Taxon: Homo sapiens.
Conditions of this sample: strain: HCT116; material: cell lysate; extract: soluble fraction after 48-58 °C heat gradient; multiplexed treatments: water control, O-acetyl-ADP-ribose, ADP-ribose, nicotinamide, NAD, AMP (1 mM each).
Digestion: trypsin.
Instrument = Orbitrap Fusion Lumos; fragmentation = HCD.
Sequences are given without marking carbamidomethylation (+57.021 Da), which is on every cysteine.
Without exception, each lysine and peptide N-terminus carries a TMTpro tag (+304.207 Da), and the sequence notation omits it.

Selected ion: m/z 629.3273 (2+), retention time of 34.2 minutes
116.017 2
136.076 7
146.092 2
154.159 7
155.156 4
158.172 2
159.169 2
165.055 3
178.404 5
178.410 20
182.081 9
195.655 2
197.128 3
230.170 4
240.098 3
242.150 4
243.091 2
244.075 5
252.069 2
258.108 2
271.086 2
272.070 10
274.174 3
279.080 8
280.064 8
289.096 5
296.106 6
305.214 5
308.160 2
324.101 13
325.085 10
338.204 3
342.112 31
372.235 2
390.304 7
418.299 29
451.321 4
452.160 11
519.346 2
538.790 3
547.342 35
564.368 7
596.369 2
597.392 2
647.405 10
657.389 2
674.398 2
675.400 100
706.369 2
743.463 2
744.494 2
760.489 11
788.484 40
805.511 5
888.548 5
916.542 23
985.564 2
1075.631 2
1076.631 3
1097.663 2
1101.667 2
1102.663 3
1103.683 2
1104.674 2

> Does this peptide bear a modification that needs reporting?
No modification to report.

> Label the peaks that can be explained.
182.081 → y1
342.112 → y2
418.299 → b1
547.342 → b2
675.400 → b3
788.484 → b4
916.542 → b5
324.101 → y2-H2O
452.160 → y3-H2O
657.389 → b3-H2O
390.304 → a1
519.346 → a2
647.405 → a3
760.489 → a4
888.548 → a5
240.098 → internal EQ-H2O
242.150 → internal QI
258.108 → internal EQ
289.096 → internal QC
136.076 → imm. Y
305.214 → tag ion

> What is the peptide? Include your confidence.
#1 IEQIQCY - 0.99

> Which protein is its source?
Nuclear pore complex protein Nup98-Nup96 (NUP98, P52948), residues 1730 to 1736.

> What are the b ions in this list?
b1, b2, b3, b4 and b5.